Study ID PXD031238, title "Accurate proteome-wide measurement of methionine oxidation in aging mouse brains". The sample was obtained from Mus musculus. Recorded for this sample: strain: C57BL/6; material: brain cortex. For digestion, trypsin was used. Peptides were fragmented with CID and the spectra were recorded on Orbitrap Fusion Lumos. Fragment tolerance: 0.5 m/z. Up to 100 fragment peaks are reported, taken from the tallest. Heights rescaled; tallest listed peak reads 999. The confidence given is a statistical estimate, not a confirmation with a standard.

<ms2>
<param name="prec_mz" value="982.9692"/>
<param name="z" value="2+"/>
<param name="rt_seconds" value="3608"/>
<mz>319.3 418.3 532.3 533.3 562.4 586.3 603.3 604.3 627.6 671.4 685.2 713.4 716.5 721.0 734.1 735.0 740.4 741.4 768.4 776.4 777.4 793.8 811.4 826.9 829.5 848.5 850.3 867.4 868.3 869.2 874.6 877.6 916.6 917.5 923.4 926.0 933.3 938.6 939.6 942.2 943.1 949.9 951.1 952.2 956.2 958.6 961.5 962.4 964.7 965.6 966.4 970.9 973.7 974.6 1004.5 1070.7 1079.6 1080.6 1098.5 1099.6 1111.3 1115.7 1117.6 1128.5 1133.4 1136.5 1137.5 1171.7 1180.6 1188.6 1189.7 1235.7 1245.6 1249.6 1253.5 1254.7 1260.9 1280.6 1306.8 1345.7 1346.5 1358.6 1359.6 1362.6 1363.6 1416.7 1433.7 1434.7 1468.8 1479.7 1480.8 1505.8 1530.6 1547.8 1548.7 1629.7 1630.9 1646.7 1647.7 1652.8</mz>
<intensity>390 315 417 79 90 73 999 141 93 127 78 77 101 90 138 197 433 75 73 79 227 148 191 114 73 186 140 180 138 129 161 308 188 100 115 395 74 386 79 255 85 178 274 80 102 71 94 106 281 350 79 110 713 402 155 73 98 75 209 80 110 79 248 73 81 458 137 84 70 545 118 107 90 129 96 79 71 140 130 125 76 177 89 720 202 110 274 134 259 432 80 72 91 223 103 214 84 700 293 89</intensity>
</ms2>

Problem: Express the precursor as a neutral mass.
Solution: Applying (m/z − 1.00728) × 2 yields 1963.924 Da.

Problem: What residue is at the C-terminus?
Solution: R = arginine.

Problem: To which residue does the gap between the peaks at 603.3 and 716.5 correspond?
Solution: Peak-to-peak difference 113.2; matches leucine or isoleucine (L/I), residue mass 113.1.

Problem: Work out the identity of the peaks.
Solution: 319.3 -> y(3), 418.3 -> y(4), 532.3 -> y(5), 533.3 -> y(5) iso1, 586.3 -> y(6)-NH3, 603.3 -> y(6), 604.3 -> y(6) iso1, 716.5 -> y(7), 777.4 -> b(7), 826.9 -> y(15)^2, 848.5 -> b(8), 867.4 -> y(8), 877.6 -> y(16)^2, 926.0 -> y(17)^2, 961.5 -> b(9), 973.7 -> p-H2O^2, 1004.5 -> y(9), 1070.7 -> a(10), 1098.5 -> b(10), 1117.6 -> y(10), 1188.6 -> y(11), 1189.7 -> y(11) iso1, 1249.6 -> b(11), 1345.7 -> b(12)-NH3, 1346.5 -> b(12)-NH3 iso1, 1358.6 -> y(13), 1359.6 -> y(13) iso1, 1362.6 -> b(12), 1363.6 -> b(12) iso1, 1416.7 -> b(13)-NH3, 1433.7 -> b(13), 1434.7 -> b(13) iso1, 1505.8 -> y(14), 1530.6 -> b(14)-NH3, 1547.8 -> b(14), 1548.7 -> b(14) iso1, 1629.7 -> b(15)-NH3, 1630.9 -> b(15)-NH3 iso1, 1646.7 -> b(15), 1647.7 -> b(15) iso1, 1652.8 -> y(15)

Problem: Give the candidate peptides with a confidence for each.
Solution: NPTFM[Oxidation]GLALHC[Trioxidation]IANVGSR
Reliability: fairly confident, 90%

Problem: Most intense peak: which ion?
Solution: You are looking at y(6) at m/z 603.3, which corresponds to the last 6 residues (ANVGSR), charge 1+.

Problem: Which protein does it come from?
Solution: AP-2 complex subunit alpha-2 (Ap2a2, P17427), residues 124 to 141.

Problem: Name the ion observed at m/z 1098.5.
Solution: The peak at m/z 1098.5 is assigned to b(10), which represents the first 10 residues (NPTFMGLALH), charge 1+.